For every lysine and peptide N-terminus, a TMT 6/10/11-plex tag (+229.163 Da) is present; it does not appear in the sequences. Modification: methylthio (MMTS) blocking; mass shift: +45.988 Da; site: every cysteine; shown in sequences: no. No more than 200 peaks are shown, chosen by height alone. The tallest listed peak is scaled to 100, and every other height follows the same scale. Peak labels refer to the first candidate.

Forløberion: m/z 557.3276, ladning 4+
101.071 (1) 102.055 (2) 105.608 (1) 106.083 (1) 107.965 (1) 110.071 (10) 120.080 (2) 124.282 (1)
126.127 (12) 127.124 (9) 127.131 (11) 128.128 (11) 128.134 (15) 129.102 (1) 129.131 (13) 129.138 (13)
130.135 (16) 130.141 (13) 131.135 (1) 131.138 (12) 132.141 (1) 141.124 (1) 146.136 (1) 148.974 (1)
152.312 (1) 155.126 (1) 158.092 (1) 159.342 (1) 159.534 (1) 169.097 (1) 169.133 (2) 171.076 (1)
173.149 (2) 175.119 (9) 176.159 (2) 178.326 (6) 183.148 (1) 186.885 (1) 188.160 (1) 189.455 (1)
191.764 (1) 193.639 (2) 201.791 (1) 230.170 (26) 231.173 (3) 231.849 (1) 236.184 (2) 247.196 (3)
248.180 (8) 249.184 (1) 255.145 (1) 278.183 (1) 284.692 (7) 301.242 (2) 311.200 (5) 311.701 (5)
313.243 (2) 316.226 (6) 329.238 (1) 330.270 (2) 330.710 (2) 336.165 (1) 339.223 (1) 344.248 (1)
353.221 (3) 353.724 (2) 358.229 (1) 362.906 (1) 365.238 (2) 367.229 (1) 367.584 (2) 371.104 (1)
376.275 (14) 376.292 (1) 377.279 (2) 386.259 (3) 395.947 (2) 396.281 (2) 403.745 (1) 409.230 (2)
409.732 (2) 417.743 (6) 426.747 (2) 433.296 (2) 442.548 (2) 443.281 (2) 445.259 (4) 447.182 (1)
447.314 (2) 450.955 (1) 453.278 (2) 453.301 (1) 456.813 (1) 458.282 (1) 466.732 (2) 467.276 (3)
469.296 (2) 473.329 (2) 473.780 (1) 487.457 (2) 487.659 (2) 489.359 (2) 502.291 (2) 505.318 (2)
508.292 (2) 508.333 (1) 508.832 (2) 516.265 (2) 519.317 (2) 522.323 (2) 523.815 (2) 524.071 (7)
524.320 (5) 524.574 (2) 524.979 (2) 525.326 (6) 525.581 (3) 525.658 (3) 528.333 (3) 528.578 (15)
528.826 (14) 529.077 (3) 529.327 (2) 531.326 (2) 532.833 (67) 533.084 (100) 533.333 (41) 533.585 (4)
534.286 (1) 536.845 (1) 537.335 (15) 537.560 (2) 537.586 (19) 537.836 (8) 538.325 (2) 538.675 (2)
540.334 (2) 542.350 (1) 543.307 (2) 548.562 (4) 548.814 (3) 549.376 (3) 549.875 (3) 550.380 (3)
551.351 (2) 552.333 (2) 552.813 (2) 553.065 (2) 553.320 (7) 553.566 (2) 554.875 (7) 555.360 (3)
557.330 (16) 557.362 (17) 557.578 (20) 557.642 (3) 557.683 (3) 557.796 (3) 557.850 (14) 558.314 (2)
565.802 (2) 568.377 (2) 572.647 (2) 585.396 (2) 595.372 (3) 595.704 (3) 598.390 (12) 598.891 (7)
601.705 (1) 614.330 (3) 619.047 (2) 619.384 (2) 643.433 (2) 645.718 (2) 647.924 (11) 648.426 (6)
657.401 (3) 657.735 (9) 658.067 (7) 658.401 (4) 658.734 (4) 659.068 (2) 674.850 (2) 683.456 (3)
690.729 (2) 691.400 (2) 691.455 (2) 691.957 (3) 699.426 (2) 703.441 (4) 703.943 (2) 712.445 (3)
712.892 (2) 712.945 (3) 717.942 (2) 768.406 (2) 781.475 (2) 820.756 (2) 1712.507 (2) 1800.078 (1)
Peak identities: y1 +R (175.119) | y5 (555.360) | y5^2 (278.183) | y6^2 +K (456.813) | y8^2 +PV (554.875) | y9^2 +S (598.390) | y10^2 +V (647.924) | y11^2 +E (712.445) | b1^2 +R (193.639) | b5^2 (466.732) | b6^2 +V (516.265) | y1-NH3 (158.092) | y11-H2O^2 (703.441) | b3-H3PO4 (568.377) | b3-H3PO4^2 (284.692) | b4-H3PO4^2 (353.221) | b5-H3PO4^2 (417.743) | b6-H3PO4^2 (467.276) | parent-H3PO4^4 (532.833) | parent^4 (557.330) | immonium E (102.055) | immonium H (110.071) | cleaved tag (230.170) | tag reporter (126.127) | tag reporter (127.124) | tag reporter (127.131) | tag reporter (128.128) | tag reporter (128.134) | tag reporter (129.131) | tag reporter (129.138) | tag reporter (130.135) | tag reporter (130.141) | tag reporter (131.135) | tag reporter (131.138) | tag reporter iso1 (132.141) | cleaved tag iso1 (231.173) | b4-H3PO4^2 iso1 (353.724) | parent-H3PO4^4 iso1 (533.084) | parent-H3PO4^4 iso2 (533.333) | parent-H3PO4^4 iso3 (533.585) | parent^4 iso1 (557.578) | y9^2 iso1 (598.891) | y10^2 iso1 (648.426) | y11-H2O^2 iso1 (703.943) | y11^2 iso1 (712.945)
Putative peptide: RIS(+79.97)HEVSPVKPIAVR
Confidence: 99%
Modifications: phosphorylation on S3 | Calculated monoisotopic mass: 2225.2815 Da | Precursor mass error: -0.1 ppm | Matched intensity: 54% | Backbone bonds with an ion: 8 of 14 | Protein: DISP complex protein LRCH3 (Lrch3, Q8BVU0) | Organism: Mus musculus

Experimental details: Species sampled: Mus musculus. Sample details: strain: C57BL/6J; material: quadriceps muscle; extract: TiO2 phosphopeptide enrichment (acetyl-lysine flow-through); sex: female; mixed groups: young, aged, aged + Corylin, pooled reference. The peptides result from digestion with trypsin. Note that the instrument was Orbitrap Fusion Lumos.